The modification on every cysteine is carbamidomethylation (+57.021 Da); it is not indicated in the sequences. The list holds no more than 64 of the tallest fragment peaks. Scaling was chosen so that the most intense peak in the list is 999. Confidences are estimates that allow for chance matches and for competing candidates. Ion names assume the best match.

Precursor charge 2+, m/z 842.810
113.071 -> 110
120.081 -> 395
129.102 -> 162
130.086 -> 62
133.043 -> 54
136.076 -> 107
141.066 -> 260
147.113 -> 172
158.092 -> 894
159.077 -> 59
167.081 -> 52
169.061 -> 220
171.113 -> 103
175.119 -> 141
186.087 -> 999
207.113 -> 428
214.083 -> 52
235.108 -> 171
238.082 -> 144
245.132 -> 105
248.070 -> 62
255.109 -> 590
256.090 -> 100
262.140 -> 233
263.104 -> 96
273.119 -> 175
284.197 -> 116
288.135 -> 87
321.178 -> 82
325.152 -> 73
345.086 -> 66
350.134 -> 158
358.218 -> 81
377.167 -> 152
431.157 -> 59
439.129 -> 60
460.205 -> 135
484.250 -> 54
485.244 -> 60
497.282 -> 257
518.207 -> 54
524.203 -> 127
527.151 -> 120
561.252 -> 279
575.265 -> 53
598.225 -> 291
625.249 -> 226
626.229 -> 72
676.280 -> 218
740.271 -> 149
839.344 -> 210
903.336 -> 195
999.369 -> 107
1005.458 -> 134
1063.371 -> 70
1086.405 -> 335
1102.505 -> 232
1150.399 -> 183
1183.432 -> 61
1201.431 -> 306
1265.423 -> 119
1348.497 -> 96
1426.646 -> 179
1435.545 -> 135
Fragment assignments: immonium F 120.081, y1-H2O 129.102, y1-NH3 130.086, immonium C(cam) 133.043, immonium Y 136.076, internal AS-H2O 141.066, y1 147.113, a2 158.092, internal AS 159.077, b2-NH3 169.061, b2 186.087, internal SF-CO 207.113, internal SF 235.108, internal SC 248.070, b3-H2O 255.109, b3-NH3 256.090, y2 262.140, internal FD 263.104, b3 273.119, internal SFD 350.134, y3 377.167, internal CYD 439.129, y4-CH4SO 460.205, y4 524.203, y5-CH4SO 561.252, y5 625.249, y6-CH4SO 676.280, y6 740.271, y7-CH4SO 839.344, y7 903.336, y8-CH4SO 999.369, y8 1063.371, y9-CH4SO 1086.405, y9 1150.399, y10-CH4SO 1201.431, y10 1265.423, y11-CH4SO 1348.497
Peptide candidates:
1) NASFDSCYDTM[Oxidation]DDK (confidence 99%)
Matched intensity: 74%; Order taken from the database: N1-A2

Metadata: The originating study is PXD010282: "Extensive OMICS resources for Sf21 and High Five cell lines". The study covers Spodoptera frugiperda and Trichoplusia ni. Proteolysis: trypsin. The peak lists were processed by MaxQuant, which moves fragments of known charge to their 1+ m/z.